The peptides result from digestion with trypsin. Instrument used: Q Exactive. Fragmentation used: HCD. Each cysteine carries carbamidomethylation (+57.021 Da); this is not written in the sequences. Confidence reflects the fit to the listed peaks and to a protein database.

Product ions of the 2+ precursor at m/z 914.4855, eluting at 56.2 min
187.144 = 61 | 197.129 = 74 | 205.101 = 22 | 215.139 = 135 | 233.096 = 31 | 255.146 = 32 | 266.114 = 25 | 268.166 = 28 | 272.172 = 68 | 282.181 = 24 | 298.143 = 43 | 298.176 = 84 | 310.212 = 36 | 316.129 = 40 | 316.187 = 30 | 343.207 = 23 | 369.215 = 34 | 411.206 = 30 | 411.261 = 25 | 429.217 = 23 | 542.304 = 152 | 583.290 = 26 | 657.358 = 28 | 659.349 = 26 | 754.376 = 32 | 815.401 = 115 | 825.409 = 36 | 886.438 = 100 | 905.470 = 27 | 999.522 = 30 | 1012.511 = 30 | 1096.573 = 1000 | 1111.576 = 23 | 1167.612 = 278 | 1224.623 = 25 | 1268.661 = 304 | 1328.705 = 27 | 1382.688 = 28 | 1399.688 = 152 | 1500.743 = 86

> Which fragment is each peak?
187.144 a2, 197.129 b2-18, 205.101 internal TM-28, 215.139 b2, 233.096 internal TM, 255.146 y2-17, 272.172 y2, 282.181 internal APL, 298.176 internal TLT-18, 310.212 b3-18, 316.187 internal TLT, 343.207 y3, 369.215 internal PLAS, 411.261 b4-18, 542.304 y6, 815.401 y9, 886.438 y10, 999.522 y11, 1096.573 y12, 1167.612 y13, 1268.661 y14, 1399.688 y15, 1500.743 y16

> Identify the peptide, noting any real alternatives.
LTLTMTAPLASGEGAAAPR
Match confidence: 0.99

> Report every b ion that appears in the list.
b2.

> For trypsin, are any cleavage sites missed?
Zero.

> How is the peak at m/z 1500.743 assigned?
What appears at m/z 1500.743 is y16, namely the last 16 residues (TMTAPLASGEGAAAPR), charge 1+.